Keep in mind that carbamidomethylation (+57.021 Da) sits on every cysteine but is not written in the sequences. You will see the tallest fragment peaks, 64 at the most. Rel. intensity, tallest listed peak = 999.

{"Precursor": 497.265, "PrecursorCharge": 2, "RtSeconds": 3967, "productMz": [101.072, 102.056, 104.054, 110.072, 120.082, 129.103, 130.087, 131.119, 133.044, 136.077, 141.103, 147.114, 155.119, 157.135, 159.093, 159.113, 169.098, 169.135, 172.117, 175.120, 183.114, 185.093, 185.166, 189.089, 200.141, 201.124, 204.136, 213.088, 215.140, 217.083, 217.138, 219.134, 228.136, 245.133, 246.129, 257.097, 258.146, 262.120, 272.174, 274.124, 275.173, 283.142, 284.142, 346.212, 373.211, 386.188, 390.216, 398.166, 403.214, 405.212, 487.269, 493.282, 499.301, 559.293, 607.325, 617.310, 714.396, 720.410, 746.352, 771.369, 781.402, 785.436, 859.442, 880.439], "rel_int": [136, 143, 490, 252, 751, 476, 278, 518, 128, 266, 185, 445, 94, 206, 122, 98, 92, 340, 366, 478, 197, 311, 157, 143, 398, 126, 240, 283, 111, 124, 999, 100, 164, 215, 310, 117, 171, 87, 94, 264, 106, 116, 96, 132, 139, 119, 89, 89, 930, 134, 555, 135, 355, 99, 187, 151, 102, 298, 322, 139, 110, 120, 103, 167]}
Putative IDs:
- LCINFAQK (99%)
Mods: only the fixed ones
Calculated mass: 992.5113 Da
Bond coverage: 7 of 7
From protein: OPA3-like protein (CAALFM_C303270WA, Q5AEE2)
Protein positions: 37-44
Organism: Candida albicans
Observed mass: 992.515 Da
Fragment ions:
120.082: F immonium
129.103: y1-H2O
147.114: y1
246.129: a2
720.410: y6
130.087: y1-NH3
274.124: b2
607.325: y5
258.146: y2-NH3
880.439: y7
101.072: Q immonium
493.282: y4
346.212: y3
133.044: C(cam) immonium
275.173: y2

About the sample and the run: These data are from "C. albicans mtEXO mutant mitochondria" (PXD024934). Organism: Candida albicans. The sample: material: isolated mitochondria; extract: FASP trypsin digest. Protease: trypsin. The mass spectrometer used was LTQ Orbitrap Elite, with HCD as the fragmentation method.